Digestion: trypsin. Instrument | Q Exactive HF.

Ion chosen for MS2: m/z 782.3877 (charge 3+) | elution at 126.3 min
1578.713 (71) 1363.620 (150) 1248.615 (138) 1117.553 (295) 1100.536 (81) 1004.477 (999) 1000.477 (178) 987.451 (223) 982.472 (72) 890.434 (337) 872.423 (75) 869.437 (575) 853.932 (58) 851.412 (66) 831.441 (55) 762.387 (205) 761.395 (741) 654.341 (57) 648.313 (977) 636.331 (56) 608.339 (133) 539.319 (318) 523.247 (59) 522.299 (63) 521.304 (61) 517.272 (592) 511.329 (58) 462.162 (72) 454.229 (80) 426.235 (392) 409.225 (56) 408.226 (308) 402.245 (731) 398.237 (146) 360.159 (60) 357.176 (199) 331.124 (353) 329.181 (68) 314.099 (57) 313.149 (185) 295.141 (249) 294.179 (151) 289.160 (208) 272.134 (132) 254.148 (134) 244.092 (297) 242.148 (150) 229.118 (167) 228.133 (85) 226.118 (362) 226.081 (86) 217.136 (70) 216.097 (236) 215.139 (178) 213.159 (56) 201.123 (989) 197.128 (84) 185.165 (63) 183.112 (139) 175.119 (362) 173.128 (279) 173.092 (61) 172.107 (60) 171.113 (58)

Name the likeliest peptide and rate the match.
DLPGASIISQDMINELMDINR
Confidence: 99%
Competing matches: none

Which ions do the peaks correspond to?
y1 (175.119) | a2 (201.123) | int. SQ (216.097) | int. PGA (226.118) | int. IN (228.133) | b2 (229.118) | int. QD (244.092) | y2-NH3 (272.134) | y2 (289.160) | int. PGAS (313.149) | int. ISQ (329.181) | int. SQD (331.124) | int. INE (357.176) | int. DMI (360.159) | y3 (402.245) | a5 (426.235) | b5 (454.229) | int. SQDM (462.162) | y4 (517.272) | b6-H2O (523.247) | int. PGASII (539.319) | b7-H2O (636.331) | y5 (648.313) | b7 (654.341) | y6 (761.395) | y7-H2O (872.423) | y7 (890.434) | y8-NH3 (987.451) | y8 (1004.477) | y9-NH3 (1100.536) | y9 (1117.553) | y10 (1248.615) | y11 (1363.620) | y13 (1578.713)